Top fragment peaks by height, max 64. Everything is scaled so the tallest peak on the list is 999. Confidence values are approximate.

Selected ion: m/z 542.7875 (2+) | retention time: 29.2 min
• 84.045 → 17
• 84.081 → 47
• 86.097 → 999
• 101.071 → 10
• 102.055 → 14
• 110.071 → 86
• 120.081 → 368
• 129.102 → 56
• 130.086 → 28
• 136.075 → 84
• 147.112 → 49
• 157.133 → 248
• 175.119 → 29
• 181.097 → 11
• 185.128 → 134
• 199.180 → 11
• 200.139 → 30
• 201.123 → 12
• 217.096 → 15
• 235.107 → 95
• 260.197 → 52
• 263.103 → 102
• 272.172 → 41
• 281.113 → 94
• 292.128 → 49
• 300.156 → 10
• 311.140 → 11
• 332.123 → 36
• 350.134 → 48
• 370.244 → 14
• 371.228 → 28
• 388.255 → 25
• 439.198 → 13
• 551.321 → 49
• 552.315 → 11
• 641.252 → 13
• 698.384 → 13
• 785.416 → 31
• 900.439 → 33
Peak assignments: 147.112: y1, 260.197: y2, 388.255: y3, 551.321: y4, 698.384: y5, 785.416: y6, 900.439: y7, 185.128: b2, 300.156: b3, 129.102: y1-H2O, 130.086: y1-NH3, 370.244: y3-H2O, 371.228: y3-NH3, 157.133: a2, 217.096: int SF-H2O, 235.107: int SF, 292.128: int YQ, 311.140: int FY, 332.123: int DSF-H2O, 350.134: int DSF, 439.198: int FYQ, 84.045: imm(Q-NH3), 84.081: imm(K-NH3), 86.097: imm(L/I), 101.071: imm(Q), 120.081: imm(F), 136.075: imm(Y)
Putative peptide: IADSFYQLK
P(correct): 99%
Mods: none | Calculated mass: 1083.5601 Da | Error: +0.4 ppm | Observed mass: 1083.560 Da

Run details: Protease used: trypsin. Data acquired on Q Exactive.